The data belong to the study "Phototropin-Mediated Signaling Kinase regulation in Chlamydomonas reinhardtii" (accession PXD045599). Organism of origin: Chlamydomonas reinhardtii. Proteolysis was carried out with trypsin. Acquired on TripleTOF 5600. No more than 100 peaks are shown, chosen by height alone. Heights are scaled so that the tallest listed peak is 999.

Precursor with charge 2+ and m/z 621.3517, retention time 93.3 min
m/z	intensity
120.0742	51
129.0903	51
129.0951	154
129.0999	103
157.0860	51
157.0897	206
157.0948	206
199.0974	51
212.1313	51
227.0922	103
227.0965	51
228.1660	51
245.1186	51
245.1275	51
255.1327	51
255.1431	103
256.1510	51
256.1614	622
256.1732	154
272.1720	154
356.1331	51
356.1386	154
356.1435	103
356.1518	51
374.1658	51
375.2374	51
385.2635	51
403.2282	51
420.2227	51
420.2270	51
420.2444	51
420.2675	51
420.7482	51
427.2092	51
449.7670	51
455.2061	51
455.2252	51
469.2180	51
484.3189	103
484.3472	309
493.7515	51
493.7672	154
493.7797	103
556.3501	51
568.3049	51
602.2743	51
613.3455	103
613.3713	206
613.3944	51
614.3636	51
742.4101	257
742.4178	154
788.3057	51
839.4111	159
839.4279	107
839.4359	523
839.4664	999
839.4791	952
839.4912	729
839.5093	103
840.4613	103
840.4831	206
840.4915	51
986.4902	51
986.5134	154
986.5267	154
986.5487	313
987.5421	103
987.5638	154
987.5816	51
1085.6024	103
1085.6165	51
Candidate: (+43.01)-LVFPEEVLPR
Confidence in the match: 80%
Precursor neutral mass: 1240.689 Da
Matched peaks:
129.0999	a1
157.0948	b1
228.1660	a2
255.1431	y2-NH3
256.1614	b2
272.1720	y2
356.1435	internal-PEE
375.2374	a3
403.2282	b3
420.2270	y7^2+
484.3189	y4
493.7672	y8^2+
613.3713	y5
742.4101	y6
839.4279	b7-H2O
839.4664	y7
986.5267	y8
1085.6024	y9